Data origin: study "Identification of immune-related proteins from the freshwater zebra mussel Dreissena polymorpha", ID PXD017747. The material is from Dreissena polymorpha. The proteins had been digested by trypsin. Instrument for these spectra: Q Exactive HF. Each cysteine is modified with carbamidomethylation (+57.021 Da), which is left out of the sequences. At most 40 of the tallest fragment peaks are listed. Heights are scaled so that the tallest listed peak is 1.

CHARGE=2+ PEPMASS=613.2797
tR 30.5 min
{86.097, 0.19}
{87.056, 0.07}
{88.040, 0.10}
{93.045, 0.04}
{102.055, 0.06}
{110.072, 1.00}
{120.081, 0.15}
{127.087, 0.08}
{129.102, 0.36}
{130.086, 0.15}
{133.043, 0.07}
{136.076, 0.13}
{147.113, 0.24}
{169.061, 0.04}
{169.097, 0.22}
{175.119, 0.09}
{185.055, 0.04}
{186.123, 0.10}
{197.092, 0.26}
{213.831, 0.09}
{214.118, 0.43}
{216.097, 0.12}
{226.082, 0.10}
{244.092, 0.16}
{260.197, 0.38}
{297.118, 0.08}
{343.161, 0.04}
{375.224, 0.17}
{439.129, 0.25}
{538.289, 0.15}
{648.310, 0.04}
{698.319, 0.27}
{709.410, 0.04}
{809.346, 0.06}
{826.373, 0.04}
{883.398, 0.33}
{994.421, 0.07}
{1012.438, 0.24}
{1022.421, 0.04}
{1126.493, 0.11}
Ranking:
1. VNEGQCYDLK 0.99
Mods: only the fixed ones; Formula: C51H80N14O19S; Calculated monoisotopic mass: 1224.5445 Da; Observed mass: 1224.545 Da
Marked peaks: 86.10: imm L/I; 87.06: imm N; 88.04: imm D; 102.06: imm E; 129.10: y1-H2O; 130.09: y1-NH3; 133.04: imm C(cam); 136.08: imm Y; 147.11: y1; 186.12: a2; 197.09: b2-NH3; 214.12: b2; 216.10: int. NE-CO; 226.08: int. NE-H2O; 244.09: int. NE; 260.20: y2; 343.16: b3; 375.22: y3; 439.13: int. CYD; 538.29: y4; 698.32: y5; 809.35: y6-NH3; 826.37: y6; 883.40: y7; 994.42: y8-H2O; 1012.44: y8; 1126.49: y9